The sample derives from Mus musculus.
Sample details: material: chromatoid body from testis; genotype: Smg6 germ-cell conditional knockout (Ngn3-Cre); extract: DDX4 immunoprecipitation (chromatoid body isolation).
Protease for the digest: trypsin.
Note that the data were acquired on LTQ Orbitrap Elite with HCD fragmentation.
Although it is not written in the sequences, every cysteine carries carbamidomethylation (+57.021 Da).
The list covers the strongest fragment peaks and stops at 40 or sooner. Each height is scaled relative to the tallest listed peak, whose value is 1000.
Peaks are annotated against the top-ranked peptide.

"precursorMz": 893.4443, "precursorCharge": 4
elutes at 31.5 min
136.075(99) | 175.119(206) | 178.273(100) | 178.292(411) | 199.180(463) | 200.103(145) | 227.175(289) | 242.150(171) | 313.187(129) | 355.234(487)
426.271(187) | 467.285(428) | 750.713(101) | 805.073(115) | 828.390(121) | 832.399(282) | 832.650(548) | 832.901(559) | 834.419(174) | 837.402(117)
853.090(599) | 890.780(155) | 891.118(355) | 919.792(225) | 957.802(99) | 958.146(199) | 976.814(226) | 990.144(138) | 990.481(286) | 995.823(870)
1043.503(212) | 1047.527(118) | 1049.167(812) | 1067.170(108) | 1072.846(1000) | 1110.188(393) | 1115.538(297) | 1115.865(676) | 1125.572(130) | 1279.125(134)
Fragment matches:
136.075 Imm-Y
175.119 y1
199.180 a2
200.103 int QA
227.175 b2
242.150 int LQ
313.187 int LQA
355.234 b3
426.271 b4
467.285 y8++
750.713 y20+++
805.073 y21+++
853.090 y23+++
890.780 y24+++
891.118 y24+++ iso1
919.792 y25+++
957.802 y26+++
976.814 y27+++
995.823 y28+++
1049.167 y29+++
1072.846 y30+++
1115.538 y31+++
1115.865 y31+++ iso1
1125.572 y20++
1279.125 y23++
Possible sequences:
* ILQACGGNSLGSYSASQGVNCIREDVAAFITRR [high, 90%]
Formula: C149H244N48O50S2
Calculated monoisotopic mass: 3569.7467 Da
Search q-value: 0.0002
Source protein: Alanine aminotransferase 2 (Gpt2, Q8BGT5)
Protein positions: 138-170
Order taken from the database: G11-S12, S14-D25, V26-R32